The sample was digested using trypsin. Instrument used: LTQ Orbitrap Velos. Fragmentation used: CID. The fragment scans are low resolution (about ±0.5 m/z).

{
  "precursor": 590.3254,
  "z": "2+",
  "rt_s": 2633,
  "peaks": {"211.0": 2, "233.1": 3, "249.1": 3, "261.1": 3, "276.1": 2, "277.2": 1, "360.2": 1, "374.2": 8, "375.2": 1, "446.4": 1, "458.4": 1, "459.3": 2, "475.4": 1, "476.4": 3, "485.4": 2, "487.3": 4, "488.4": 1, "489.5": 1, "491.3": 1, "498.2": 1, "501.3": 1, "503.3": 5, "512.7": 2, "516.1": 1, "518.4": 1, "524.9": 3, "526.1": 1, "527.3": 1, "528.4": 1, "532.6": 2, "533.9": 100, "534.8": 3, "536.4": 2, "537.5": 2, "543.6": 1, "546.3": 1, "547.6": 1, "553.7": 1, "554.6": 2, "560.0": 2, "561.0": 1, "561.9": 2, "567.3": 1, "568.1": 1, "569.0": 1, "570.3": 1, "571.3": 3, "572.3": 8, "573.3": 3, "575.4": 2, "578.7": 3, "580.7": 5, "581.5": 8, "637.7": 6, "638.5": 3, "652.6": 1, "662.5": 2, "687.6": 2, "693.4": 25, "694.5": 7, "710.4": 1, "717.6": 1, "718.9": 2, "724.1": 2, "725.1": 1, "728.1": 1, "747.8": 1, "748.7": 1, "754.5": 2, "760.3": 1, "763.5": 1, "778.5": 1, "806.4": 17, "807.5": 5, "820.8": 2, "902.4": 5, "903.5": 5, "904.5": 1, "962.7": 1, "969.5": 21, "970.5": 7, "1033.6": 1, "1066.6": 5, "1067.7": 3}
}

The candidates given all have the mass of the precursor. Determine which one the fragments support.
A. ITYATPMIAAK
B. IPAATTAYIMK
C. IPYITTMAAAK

IPYITTMAAAK, labeled C.

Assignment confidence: 99%
Interpreted peaks:
- y7+, 693.4
- y8+, 806.4
- y9+, 969.5
- y9++, 485.4
- y10+, 1066.6
- y10++, 533.9
- b2+, 211.0
- b3+, 374.2
- b4+, 487.3
- a4+, 459.3
- p-H2O++, 581.5
- b3+ isotope, 375.2
- b4+ isotope, 488.4
- y7+ isotope, 694.5
- y8+ isotope, 807.5
- y9+ isotope, 970.5
- y10+ isotope, 1067.7